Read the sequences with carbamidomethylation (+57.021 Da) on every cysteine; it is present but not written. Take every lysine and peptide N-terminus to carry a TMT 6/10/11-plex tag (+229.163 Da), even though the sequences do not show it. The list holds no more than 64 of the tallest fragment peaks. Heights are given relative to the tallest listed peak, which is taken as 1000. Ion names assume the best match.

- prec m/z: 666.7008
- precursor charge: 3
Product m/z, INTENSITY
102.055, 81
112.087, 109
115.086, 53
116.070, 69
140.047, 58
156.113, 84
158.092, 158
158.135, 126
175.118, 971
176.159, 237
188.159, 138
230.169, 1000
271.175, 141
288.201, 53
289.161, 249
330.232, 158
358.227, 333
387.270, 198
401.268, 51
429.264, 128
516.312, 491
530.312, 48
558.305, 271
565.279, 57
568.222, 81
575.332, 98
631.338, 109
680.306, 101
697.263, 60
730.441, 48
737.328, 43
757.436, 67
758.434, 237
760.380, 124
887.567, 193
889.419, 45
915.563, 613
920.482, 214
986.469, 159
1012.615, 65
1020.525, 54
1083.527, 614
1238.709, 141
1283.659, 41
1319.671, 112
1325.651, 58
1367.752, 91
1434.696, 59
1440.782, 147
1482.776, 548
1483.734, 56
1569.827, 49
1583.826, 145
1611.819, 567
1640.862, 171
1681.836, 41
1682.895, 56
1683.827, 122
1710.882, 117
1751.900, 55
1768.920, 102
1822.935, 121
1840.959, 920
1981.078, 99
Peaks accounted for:
- 175.12: y1
- 288.20: y2
- 387.27: y3
- 516.31: y4
- 631.34: y5
- 760.38: y6
- 889.42: y7
- 986.47: y8
- 1083.53: y9
- 1440.78: y10
- 1569.83: y11
- 1640.86: y12
- 358.23: b1
- 429.26: b2
- 558.31: b3
- 915.56: b4
- 1012.62: b5
- 1238.71: b7
- 1367.75: b8
- 1482.78: b9
- 1611.82: b10
- 1710.88: b11
- 158.09: y1-NH3
- 271.18: y2-NH3
- 330.23: a1
- 401.27: a2
- 530.31: a3
- 887.57: a4
- 1583.83: a10
- 1682.90: a11
- 568.22: int(PPEED)
- 697.26: int(PPEEDE)
- 102.06: E immonium
- 112.09: R-NH3 immonium
- 230.17: intact tag
Best candidate: QAEKPPEEDEVLR - secure
Modifications: only the fixed ones
Mass error: -1.5 ppm
Intensity explained: 69%
Bond coverage: 12 of 12
Protein: Vacuolar protein sorting-associated protein 18 homolog (NEMVEDRAFT_v1g85536, A7RKZ9)
Location: 715-727
Species: Nematostella vectensis
Precursor neutral mass: 1997.081 Da

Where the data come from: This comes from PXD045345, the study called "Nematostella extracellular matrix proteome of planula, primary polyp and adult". The sample was sourced from Nematostella vectensis. Conditions of this sample: material: decellularized mesoglea (extracellular matrix). The proteins were cleaved with trypsin. Acquired on Q Exactive.